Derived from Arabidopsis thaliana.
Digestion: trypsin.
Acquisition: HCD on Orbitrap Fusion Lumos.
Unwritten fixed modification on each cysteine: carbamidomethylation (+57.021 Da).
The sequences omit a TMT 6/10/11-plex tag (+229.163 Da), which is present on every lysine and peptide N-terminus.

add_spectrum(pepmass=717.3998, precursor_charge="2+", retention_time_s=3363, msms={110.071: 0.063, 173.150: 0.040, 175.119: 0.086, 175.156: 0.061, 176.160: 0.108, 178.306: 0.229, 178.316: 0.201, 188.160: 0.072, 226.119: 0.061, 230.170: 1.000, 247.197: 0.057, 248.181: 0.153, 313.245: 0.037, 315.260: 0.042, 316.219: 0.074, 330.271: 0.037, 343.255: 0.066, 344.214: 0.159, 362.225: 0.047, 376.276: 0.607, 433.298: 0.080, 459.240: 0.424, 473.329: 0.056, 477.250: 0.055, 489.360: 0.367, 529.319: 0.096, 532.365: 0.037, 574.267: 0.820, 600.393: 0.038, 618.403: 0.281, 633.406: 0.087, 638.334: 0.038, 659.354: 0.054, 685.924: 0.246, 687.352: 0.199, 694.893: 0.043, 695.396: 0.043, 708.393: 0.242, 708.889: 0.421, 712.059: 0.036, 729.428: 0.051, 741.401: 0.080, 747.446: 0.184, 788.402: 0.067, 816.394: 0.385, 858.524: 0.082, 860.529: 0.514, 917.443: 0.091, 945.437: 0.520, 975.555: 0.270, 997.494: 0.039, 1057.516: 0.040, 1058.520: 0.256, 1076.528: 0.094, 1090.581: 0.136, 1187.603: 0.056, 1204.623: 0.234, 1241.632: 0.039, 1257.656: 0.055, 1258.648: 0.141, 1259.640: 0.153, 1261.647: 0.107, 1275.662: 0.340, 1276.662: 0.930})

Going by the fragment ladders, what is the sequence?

In neutral form, the 2+ precursor at m/z 717.3998 has a mass of 1432.785 Da.

y series, read from the C-terminus, beginning at water plus a proton (19.018):
y1 376.276: +357.258 = K(+229.16)
y2 489.360: +113.084 = L/I
y3 618.403: +129.043 = E
y4 747.446: +129.043 = E
y5 860.529: +113.083 = L/I
y6 975.555: +115.026 = D
y7 1090.581: +115.026 = D
Delta mass, final y ion to intact peptide (MH+): 343.21 = N with the terminal +229.16

We read the b series from the N-terminus, starting from a proton (1.007):
b1 344.214: +343.207 = N with the terminal +229.16
b2 459.240: +115.026 = D
b3 574.267: +115.027 = D
b4 687.352: +113.085 = L/I
b5 816.394: +129.042 = E
b6 945.437: +129.043 = E
b7 1058.520: +113.083 = L/I
The last b ion falls 357.26 short of MH+ minus water, which corresponds to K(+229.16)

It matches NDDLEELK, which is 1432.782 Da by calculation. The masses do not tell L from I, so that choice is not read from the ladders.

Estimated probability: 90%
Competing matches: NDDIEELK	5%
Peak identities for the first candidate: cleaved tag at 230.170, a1 at 316.219, b1 at 344.214, y1 at 376.276, b2 at 459.240, y2 at 489.360, b3 at 574.267, y3-H2O at 600.393, y3 at 618.403, a4 at 659.354, b4 at 687.352, precursor-H2O²⁺ at 708.393, precursor-NH3²⁺ at 708.889, y4-H2O at 729.428, y4 at 747.446, a5 at 788.402, b5 at 816.394, y5 at 860.529, a6 at 917.443, b6 at 945.437, y6 at 975.555, b7 at 1058.520, y7 at 1090.581